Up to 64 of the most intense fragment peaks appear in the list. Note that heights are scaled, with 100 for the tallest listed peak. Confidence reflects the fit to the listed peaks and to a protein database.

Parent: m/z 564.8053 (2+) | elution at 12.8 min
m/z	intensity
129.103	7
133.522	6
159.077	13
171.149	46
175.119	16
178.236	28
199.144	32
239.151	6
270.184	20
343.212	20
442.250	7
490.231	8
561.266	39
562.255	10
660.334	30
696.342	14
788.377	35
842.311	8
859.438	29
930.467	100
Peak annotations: 171.149 -> a2, 175.119 -> y1, 199.144 -> b2, 270.184 -> b3, 490.231 -> y4, 561.266 -> y5, 660.334 -> y6, 788.377 -> y7, 859.438 -> y8, 930.467 -> y9
Match: VVAAQVAEADR, probability 0.99
Modifications: none
Bonds covered: 7 of 10
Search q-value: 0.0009
Neutral mass: 1127.596 Da
Residues the ladder does not order: E8-D10

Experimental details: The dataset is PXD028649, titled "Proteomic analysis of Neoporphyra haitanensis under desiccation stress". Origin (species): Pyropia haitanensis. Protein digestion was performed with trypsin. Instrument used: Orbitrap Fusion Lumos. Fragmentation used: HCD.